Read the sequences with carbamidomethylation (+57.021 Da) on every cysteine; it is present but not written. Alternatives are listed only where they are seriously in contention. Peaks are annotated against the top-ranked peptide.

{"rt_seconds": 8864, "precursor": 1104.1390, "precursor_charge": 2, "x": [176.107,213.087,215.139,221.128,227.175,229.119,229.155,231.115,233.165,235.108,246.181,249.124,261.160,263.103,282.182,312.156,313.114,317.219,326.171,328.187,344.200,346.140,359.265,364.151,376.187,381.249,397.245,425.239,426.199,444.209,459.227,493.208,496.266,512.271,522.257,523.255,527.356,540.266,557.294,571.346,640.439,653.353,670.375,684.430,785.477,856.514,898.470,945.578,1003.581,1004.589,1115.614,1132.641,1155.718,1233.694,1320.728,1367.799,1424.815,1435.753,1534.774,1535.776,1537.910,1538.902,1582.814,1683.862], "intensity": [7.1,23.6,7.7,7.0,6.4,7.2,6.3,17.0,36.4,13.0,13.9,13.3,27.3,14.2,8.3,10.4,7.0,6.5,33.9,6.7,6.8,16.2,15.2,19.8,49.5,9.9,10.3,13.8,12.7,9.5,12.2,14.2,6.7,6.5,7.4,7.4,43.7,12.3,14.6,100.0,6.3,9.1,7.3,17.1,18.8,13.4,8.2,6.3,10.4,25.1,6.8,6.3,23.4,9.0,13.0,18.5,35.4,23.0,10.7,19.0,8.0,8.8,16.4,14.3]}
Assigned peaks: 527.36 y5 | 1424.82 y14 | 326.17 DPL internal | 1155.72 y11 | 1367.80 y13 | 557.29 b5 | 246.18 y2 | 426.20 b4-H2O | 540.27 b5-NH3 | 381.25 LLGP internal | 444.21 b4 | 653.35 b6-NH3 | 1538.90 y15 iso1 | 282.18 PIA internal | 1537.91 y15 | 670.38 b6 | 317.22 y3 | 945.58 y9 | 229.16 y2-NH3 | 640.44 y6
Best match: LNDTLLLGPDPLGTFIPIAVK (98%)
PTMs: none
Elemental formula: C104H171N23O29
Theoretical neutral mass: 2206.2613 Da
Precursor error: +1.0 ppm
Precursor neutral mass: 2206.263 Da

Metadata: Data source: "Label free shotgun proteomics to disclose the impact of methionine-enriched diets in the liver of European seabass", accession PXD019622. The origin of the sample is Dicentrarchus labrax. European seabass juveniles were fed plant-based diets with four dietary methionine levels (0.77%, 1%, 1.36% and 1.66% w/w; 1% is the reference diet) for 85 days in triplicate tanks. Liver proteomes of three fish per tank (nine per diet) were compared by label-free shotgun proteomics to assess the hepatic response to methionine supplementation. Experimental condition: material: liver; time: 85 days of feeding. Digestion: trypsin. Which instrument? Q Exactive.